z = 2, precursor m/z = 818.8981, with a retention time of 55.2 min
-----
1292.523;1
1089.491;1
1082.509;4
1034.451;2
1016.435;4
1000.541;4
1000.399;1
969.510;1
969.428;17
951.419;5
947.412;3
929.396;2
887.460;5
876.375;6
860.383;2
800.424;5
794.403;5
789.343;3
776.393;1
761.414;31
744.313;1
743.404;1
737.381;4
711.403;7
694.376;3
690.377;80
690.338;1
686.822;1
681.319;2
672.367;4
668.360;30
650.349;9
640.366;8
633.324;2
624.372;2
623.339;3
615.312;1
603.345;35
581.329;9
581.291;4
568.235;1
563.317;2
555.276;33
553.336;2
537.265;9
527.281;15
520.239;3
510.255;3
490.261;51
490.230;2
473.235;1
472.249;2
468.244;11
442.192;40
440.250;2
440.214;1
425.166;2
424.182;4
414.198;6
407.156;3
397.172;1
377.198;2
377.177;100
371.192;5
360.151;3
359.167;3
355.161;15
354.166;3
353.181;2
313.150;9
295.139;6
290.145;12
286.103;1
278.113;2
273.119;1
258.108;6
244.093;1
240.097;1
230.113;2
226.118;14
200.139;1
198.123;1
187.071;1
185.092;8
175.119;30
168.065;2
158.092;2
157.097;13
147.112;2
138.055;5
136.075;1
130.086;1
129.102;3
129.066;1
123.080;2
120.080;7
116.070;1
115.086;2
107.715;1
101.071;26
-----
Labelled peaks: 175.119: y1, 290.145: y2, 377.177: y3, 490.261: y4, 603.345: y5, 690.377: y6, 761.414: y7, 969.428: y9, 1082.509: y10, 185.092: b2, 313.150: b3, 442.192: b4, 555.276: b5, 668.360: b6, 876.375: b8, 947.412: b9, 1034.451: b10, 158.092: y1-NH3, 273.119: y2-NH3, 359.167: y3-H2O, 360.151: y3-NH3, 472.249: y4-H2O, 473.235: y4-NH3, 672.367: y6-H2O, 743.404: y7-H2O, 800.424: y8-H2O, 951.419: y9-H2O, 295.139: b3-H2O, 424.182: b4-H2O, 425.166: b4-NH3, 537.265: b5-H2O, 650.349: b6-H2O, 929.396: b9-H2O, 1016.435: b10-H2O, 157.097: a2, 414.198: a4, 527.281: a5, 640.366: a6, 129.066: int. GA, 198.123: int. PQ-CO, 226.118: int. PQ, 230.113: int. QE-CO, 240.097: int. QE-H2O, 258.108: int. QE, 353.181: int. QEL-H2O, 355.161: int. PQE, 371.192: int. QEL, 468.244: int. PQEL, 581.329: int. PQELL, 101.071: imm(Q)
Match: SPQELLC(+47.98)GASLISDR
Probability correct: 0.90
Elemental formula: C66H113N19O27S; Monoisotopic mass: 1635.7774 Da; Intensity explained: 86%; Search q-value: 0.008; Observed mass: 1635.782 Da; Order taken from the database: S1-P2, C7-G8

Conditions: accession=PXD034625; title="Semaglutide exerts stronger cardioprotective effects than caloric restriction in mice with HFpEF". The biological source of the sample is Mus musculus. Aged female mice were fed a high-fat diet with angiotensin II infusion to model HFpEF, then treated with semaglutide, vehicle or pair feeding, and compared with chow controls. Left ventricle and plasma proteomes were measured. The digestion used trypsin. Fragmented by HCD.